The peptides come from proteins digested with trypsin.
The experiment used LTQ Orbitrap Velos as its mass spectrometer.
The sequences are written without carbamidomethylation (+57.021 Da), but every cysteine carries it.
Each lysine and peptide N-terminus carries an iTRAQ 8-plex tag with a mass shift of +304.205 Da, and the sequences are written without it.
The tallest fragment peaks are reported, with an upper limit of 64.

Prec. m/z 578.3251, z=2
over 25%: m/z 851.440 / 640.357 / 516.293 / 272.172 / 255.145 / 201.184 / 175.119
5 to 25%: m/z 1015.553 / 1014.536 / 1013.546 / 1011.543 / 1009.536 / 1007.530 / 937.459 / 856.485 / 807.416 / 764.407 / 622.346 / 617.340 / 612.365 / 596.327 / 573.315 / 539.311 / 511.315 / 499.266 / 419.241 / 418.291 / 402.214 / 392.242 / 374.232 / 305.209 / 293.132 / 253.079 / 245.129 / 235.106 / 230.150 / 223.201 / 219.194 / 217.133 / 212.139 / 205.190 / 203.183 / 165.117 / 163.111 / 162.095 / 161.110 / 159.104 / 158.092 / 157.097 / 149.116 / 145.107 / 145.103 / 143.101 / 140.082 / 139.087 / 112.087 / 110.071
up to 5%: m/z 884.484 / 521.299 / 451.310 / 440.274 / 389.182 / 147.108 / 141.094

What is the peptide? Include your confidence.
  SFTPFPR 0.99

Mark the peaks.
175.119	y1
272.172	y2
419.241	y3
516.293	y4
617.340	y5
764.407	y6
392.242	b1
539.311	b2
640.357	b3
884.484	b5
158.092	y1-NH3
255.145	y2-NH3
402.214	y3-NH3
499.266	y4-NH3
521.299	b2-H2O
622.346	b3-H2O
511.315	a2
612.365	a3
856.485	a5
217.133	internal-PF-CO
245.129	internal-PF
112.087	R-NH3 immonium

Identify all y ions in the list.
y1, y2, y3, y4, y5 and y6.

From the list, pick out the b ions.
b1, b2, b3 and b5.

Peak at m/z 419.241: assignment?
m/z 419.241 is labelled y3, which refers to the last 3 residues (FPR), charge 1+.

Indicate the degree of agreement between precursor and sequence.
Compared with the calculated m/z (578.3268), the error amounts to -3.0 ppm.